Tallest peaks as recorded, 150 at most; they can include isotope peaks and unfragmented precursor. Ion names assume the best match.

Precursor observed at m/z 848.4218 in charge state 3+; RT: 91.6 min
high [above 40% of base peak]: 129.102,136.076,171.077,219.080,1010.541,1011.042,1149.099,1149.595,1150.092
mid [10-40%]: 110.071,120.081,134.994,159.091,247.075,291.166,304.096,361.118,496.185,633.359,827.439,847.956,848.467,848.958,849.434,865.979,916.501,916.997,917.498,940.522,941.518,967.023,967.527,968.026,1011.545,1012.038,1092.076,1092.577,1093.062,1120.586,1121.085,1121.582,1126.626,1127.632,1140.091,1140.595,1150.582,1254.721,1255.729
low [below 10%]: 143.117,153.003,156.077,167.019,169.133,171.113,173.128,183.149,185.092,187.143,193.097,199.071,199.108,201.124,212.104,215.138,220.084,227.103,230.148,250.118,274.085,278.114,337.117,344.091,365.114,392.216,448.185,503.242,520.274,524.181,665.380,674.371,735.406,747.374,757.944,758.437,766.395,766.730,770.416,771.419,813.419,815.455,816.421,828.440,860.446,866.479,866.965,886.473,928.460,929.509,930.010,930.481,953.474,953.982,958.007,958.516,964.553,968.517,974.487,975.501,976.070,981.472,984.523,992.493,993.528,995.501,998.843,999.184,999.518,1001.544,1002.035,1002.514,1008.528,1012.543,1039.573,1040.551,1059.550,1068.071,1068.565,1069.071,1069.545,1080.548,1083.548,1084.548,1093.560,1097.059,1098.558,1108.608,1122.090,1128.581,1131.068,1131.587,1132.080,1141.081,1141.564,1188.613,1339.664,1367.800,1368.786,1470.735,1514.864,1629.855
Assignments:
| m/z | ion |
|---|---|
| 110.071 | immonium H |
| 120.081 | immonium F |
| 136.076 | immonium Y |
| 143.117 | int(IG-CO) |
| 171.113 | int(IG) |
| 219.080 | a2 |
| 220.084 | a2 isotope |
| 230.148 | int(TK) |
| 247.075 | b2 |
| 278.114 | int(GGY) |
| 291.166 | y3 |
| 304.096 | b3 |
| 361.118 | b4 |
| 392.216 | y4 |
| 496.185 | a5 |
| 503.242 | y5-NH3 |
| 520.274 | y5 |
| 524.181 | b5 |
| 633.359 | y6 |
| 757.944 | y14 2+ |
| 766.395 | y22 3+ |
| 766.730 | y22 3+ isotope |
| 770.416 | y7 |
| 771.419 | y7 isotope |
| 815.455 | y15 2+ |
| 827.439 | y8 |
| 828.440 | y8 isotope |
| 865.979 | y16 2+ |
| 866.479 | y16 2+ isotope |
| 916.501 | y17 2+ |
| 916.997 | y17 2+ isotope |
| 917.498 | y17 2+ 2nd isotope |
| 940.522 | y9 |
| 941.518 | y9 isotope |
| 958.007 | y18-H2O 2+ |
| 958.516 | y18-H2O 2+ isotope |
| 967.023 | y18 2+ |
| 967.527 | y18 2+ isotope |
| 968.026 | y18 2+ 2nd isotope |
| 1001.544 | y19-H2O 2+ |
| 1010.541 | y19 2+ |
| 1011.042 | y19 2+ isotope |
| 1011.545 | y19 2+ 2nd isotope |
| 1012.038 | y19 2+ 3rd isotope |
| 1083.548 | y20-NH3 2+ |
| 1092.076 | y20 2+ |
| 1092.577 | y20 2+ isotope |
| 1108.608 | y11-H2O |
| 1120.586 | y21 2+ |
| 1121.085 | y21 2+ isotope |
| 1121.582 | y21 2+ 2nd isotope |
| 1122.090 | y21 2+ 3rd isotope |
| 1126.626 | y11 |
| 1127.632 | y11 isotope |
| 1140.091 | y22-H2O 2+ |
| 1140.595 | y22-H2O 2+ isotope |
| 1149.099 | y22 2+ |
| 1149.595 | y22 2+ isotope |
| 1150.092 | y22 2+ 2nd isotope |
| 1254.721 | y12 |
| 1255.729 | y12 isotope |
| 1367.800 | y13 |
| 1514.864 | y14 |
Candidates: {"DMGGYSTTTDFIKSVIGHLQTKGS": "99%"}
Modified residues: none
Theoretical neutral mass: 2542.2374 Da
Error: +2.4 ppm
Share of listed intensity explained: 63%
Cleavages seen: 19 of 23
Order not shown by the fragments: D1-M2, S14-V15, K22-S24

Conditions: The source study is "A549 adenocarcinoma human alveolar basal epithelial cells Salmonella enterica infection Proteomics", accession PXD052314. Species listed for the study: Escherichia coli and Homo sapiens. Conditions of this sample: strain: A549; material: cells. Take into account that no protease digestion was applied to these peptides. The fragmentation method was HCD, and the measurements were made on Orbitrap Exploris 480.